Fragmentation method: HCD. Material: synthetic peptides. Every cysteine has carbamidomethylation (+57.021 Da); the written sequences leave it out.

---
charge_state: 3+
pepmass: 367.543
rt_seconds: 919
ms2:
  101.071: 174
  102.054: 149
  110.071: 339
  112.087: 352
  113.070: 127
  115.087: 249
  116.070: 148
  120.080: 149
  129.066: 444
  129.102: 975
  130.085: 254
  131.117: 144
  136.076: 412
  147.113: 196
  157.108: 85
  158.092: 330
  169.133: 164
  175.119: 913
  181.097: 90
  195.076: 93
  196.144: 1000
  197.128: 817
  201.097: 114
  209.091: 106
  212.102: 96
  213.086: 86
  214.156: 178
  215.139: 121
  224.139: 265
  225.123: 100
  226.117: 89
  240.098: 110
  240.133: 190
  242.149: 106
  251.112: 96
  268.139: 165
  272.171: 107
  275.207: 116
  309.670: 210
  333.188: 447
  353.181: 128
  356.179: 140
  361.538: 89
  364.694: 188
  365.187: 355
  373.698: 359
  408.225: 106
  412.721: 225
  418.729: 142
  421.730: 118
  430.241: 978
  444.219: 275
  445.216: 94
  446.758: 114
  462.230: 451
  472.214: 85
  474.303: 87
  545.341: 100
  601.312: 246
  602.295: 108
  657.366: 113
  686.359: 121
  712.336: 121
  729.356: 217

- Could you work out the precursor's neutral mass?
  Multiplying (m/z − 1.00728) by 3 gives a neutral mass of 1099.607 Da.

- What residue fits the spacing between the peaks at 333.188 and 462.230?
  The separation is 129.042, consistent with glutamate (E) at residue mass 129.043.

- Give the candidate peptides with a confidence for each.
  QILQREGTR (high, 99%)

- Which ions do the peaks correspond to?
  y1 = 175.12; y3 = 333.19; y4 = 462.23; y5^2 = 309.67; y6^2 = 373.70; y7^2 = 430.24; b2 = 242.15; y1-H2O = 157.11; y1-NH3 = 158.09; y4-H2O = 444.22; y6-NH3 = 729.36; y6-H2O^2 = 364.69; y6-NH3^2 = 365.19; y7-NH3^2 = 421.73; b2-H2O = 224.14; b2-NH3 = 225.12; a1 = 101.07; a2 = 214.16; parent-H2O^3 = 361.54; imm(E) = 102.05; imm(R-NH3) = 112.09

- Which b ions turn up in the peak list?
  b2.

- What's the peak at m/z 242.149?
  Peak at m/z 242.149, assigned b2: the first 2 residues (QI), charge 1+.

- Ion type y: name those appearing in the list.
  y1, y3, y4, y5, y6 and y7.